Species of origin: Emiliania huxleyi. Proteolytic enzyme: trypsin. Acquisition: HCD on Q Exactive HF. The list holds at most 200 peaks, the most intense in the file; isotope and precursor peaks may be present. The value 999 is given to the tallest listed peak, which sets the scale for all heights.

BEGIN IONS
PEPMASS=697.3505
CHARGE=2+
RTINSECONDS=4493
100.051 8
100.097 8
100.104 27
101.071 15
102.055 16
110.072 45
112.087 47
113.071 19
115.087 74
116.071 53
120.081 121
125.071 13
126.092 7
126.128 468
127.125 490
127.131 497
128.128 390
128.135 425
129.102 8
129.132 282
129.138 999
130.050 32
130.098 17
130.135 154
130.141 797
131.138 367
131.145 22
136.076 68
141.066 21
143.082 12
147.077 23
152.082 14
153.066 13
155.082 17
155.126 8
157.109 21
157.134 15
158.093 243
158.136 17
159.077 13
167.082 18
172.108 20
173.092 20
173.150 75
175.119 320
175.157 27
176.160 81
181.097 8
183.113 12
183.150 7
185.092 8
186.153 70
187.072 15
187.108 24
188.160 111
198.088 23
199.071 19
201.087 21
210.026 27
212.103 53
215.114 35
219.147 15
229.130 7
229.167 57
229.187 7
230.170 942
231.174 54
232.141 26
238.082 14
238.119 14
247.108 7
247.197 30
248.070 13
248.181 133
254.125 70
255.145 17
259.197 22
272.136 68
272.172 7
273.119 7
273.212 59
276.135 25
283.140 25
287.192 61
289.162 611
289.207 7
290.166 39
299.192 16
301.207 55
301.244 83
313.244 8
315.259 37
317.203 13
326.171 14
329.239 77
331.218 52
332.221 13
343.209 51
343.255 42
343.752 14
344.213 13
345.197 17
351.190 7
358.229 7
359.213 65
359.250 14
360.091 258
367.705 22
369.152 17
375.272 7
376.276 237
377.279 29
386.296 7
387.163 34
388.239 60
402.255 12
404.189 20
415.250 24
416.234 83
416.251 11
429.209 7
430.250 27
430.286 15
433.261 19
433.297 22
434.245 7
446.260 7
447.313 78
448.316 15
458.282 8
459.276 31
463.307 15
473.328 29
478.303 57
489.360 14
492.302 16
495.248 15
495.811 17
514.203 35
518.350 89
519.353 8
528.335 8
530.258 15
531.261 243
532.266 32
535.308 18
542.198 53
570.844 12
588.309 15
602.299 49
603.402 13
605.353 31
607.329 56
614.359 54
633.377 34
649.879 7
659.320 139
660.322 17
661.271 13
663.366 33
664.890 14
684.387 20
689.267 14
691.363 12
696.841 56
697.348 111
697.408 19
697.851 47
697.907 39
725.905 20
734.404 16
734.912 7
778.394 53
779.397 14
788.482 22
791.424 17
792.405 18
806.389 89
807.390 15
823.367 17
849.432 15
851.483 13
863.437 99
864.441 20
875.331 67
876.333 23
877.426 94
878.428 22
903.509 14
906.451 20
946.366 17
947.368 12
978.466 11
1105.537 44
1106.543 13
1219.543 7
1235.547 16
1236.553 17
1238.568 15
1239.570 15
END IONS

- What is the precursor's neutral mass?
  1392.686 Da, obtained as 2 × (m/z − 1.00728).

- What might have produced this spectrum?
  {"[TMT6plex]-GEDAGFAIN[Deamidated]GGR": "99%"}

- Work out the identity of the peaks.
  tag reporter (129.138) | cleaved tag (230.170) | tag reporter (130.141) | y3 (289.162) | tag reporter (127.131) | tag reporter (127.125) | tag reporter (126.128) | tag reporter (128.135) | tag reporter (128.128) | tag reporter (131.138) | y1 (175.119) | tag reporter (129.132) | y1-17 (158.093) | b3 (531.261) | tag reporter (130.135) | b5 (659.320) | imm F (120.081) | precursor^2 (697.348) | y9 (863.437) | b7 (877.426) | b6 (806.389) | b2 (416.234) | y3-17 (272.136) | b1 (287.192) | a2 (388.239) | cleaved tag 13C (231.174) | a6 (778.394) | b4 (602.299) | imm R-17 (112.087) | precursor^2 13C (697.851) | b9 (1105.537) | y3 13C (290.166) | y2-17 (215.114) | y4-17 (387.163) | b3 13C (532.266) | y2 (232.141) | internal-AGF (276.135) | b7 13C (878.428) | a1 (259.197) | tag reporter (131.145) | y1-18 (157.109) | y4 (404.189) | y9 13C (864.441) | y8 (792.405) | b5 13C (660.322) | imm E (102.055) | y6 (588.309) | b6 13C (807.390) | a7 (849.432) | a6 13C (779.397) | b9 13C (1106.543) | y10 (978.466)

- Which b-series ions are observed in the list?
  b1, b2, b3, b4, b5, b6, b7 and b9.